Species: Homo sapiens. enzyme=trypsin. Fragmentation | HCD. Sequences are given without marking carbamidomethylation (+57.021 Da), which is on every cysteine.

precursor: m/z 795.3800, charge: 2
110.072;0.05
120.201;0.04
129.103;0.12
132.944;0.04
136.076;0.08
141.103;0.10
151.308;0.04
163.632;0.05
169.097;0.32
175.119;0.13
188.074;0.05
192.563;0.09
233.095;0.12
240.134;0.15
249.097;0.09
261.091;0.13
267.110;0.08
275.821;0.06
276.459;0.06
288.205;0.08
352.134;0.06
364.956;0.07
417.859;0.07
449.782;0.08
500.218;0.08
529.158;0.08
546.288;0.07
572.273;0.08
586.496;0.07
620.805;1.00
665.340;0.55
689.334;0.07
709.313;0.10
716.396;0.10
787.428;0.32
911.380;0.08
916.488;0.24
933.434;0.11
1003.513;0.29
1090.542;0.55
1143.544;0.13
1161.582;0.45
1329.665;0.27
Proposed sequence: MEPAASSQ[Deamidated]AAVEELR [almost certain, 99%]
Chemical formula: C65H108N18O26S
Matched intensity: 58%
Taxon: Homo sapiens
Observed mass: 1588.745 Da
Order taken from the database: M1-E2, P3-A4, A10-V11
Labelled peaks: 175.119: y1, 288.205: y2, 546.288: y4, 716.396: y6, 787.428: y7, 916.488: y8, 1003.513: y9, 1090.542: y10, 1161.582: y11, 1329.665: y13, 665.340: y13++, 261.091: b2, 500.218: b5, 233.095: a2, 141.103: PA-CO internal, 169.097: PA internal, 240.134: PAA internal